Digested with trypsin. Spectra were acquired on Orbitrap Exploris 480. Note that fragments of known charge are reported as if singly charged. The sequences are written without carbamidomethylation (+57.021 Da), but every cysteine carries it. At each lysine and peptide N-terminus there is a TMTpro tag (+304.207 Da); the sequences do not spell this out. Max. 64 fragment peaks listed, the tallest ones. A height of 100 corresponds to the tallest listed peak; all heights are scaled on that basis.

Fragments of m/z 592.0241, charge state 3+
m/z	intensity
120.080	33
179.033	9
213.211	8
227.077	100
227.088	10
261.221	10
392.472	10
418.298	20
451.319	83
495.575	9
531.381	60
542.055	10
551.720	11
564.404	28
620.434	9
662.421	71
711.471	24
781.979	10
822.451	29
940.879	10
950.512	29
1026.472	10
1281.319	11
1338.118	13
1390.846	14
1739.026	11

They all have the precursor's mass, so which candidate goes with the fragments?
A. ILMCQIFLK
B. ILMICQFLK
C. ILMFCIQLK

Choice A (ILMCQIFLK). Series b and y, matched ions: 8 for A, 6 for B and 5 for C.

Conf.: 99%
Interpreted peaks:
  451.32 y1
  564.40 y2
  711.47 y3
  418.30 b1
  531.38 b2
  662.42 b3
  822.45 b4
  950.51 b5
  120.08 immonium F